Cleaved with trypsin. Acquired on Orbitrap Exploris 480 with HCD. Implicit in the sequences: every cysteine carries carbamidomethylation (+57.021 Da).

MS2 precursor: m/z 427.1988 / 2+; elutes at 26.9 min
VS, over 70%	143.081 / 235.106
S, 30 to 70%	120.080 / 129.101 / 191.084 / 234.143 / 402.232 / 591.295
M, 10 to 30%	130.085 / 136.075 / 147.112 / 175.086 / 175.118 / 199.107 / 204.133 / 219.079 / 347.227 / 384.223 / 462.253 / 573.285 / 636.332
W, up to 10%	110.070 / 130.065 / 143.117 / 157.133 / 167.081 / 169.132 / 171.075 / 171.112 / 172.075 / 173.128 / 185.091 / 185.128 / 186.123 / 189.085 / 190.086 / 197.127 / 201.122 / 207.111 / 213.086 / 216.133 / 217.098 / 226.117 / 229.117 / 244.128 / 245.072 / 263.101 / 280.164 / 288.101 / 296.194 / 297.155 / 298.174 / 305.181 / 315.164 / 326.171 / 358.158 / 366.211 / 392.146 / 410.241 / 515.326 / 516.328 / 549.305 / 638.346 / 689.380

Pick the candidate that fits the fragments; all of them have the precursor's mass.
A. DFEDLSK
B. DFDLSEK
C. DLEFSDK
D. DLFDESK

A fits best.

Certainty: firm, 98%
Ion assignments:
147.112	y1
234.143	y2
347.227	y3
462.253	y4
591.295	y5
263.101	b2
392.146	b3
129.101	y1-H2O
130.085	y1-NH3
216.133	y2-H2O
573.285	y5-H2O
235.106	a2
358.158	internal EDL
120.080	immonium F